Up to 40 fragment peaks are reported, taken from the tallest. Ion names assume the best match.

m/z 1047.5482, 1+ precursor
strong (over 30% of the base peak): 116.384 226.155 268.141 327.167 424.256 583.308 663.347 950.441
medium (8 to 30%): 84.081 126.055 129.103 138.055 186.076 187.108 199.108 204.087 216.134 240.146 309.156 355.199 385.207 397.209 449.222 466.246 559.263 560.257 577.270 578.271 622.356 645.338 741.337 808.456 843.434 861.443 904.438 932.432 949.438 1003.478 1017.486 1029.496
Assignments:
187.108,y2
385.207,y4
583.308,y6
808.456,y8
663.347,b6
861.443,b8
645.338,b6-H2O
843.434,b8-H2O
309.156,a3
397.209,int PTPT
424.256,int PKPT
622.356,int PKPTPT
84.081,immonium K-NH3
Likeliest peptide: [-17.0265]-QQPKPTPTPA
Confidence: very likely, 90%
PTMs: cyclisation to pyroglutamate on the N-terminus | Theoretical neutral mass: 1046.5397 Da | Bond coverage: 4 of 9 | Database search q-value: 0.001 | Precursor neutral mass: 1046.541 Da | Stretches of unproven order: Q1-Q2, P3-K4, P5-T6, P7-T8, P9-A10

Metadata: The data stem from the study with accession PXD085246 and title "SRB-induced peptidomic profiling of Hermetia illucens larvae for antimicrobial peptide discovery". Material from Hermetia illucens was analysed. Sample details: material: whole larvae; time: fifth-instar larvae, 24 h after challenge; treatment: untreated control; extract: 8 M urea lysate, ultrafiltration filtrate (peptides). No protease was added before measurement. MS/MS on Q Exactive HF-X, fragmentation by HCD.